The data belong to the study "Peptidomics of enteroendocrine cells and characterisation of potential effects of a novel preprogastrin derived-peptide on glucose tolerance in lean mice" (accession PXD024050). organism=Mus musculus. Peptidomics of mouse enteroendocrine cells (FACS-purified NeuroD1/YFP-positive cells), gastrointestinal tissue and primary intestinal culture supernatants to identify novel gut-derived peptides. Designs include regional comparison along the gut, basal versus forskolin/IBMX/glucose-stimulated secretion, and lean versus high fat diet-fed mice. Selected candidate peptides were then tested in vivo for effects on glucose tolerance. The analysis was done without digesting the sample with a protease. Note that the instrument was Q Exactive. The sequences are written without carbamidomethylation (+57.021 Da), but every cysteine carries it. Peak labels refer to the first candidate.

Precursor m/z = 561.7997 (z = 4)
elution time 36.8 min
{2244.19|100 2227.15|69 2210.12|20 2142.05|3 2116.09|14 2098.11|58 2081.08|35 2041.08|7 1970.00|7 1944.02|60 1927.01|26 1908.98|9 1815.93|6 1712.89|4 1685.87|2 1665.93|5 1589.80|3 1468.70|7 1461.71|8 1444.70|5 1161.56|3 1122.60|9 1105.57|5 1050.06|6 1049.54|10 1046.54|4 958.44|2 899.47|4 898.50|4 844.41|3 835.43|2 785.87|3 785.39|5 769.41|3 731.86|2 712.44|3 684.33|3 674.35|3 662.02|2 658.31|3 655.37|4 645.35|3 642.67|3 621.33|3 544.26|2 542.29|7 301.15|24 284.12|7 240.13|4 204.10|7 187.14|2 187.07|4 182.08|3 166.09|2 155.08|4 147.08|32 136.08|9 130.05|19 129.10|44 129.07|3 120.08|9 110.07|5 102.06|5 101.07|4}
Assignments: Q immonium = 101.07; E immonium = 102.06; H immonium = 110.07; F immonium = 120.08; y1-18 = 129.07; y1-17 = 130.05; Y immonium = 136.08; y1 = 147.08; int(PG) = 155.08; y2-17 = 187.07; y2 = 204.10; b2-18 = 240.13; y3-17 = 284.12; y3 = 301.15; b5 = 542.29; b6 = 655.37; b13^2+ = 769.41; y7 = 844.41; b8 = 898.50; y8 = 958.44; b18^2+ = 1049.54; prec^2+ = 1122.60; y12-17 = 1444.70; y12 = 1461.71; y13 = 1589.80; b14 = 1665.93; y14-17 = 1685.87; b16-17 = 1927.01; b16 = 1944.02; y17-17 = 1970.00; b17 = 2041.08; b18-17 = 2081.08; b18 = 2098.11; y18 = 2116.09; prec = 2244.19
Proposed sequence: KEQGVLKDFLKNHKYDPGQ (0.99)
Mods: none
Monoisotopic mass: 2243.1699 Da
Bonds covered: 12 of 18
Protein's organism: Mus musculus
Order not shown by the fragments: E2-V5, F9-K11, Y15-D16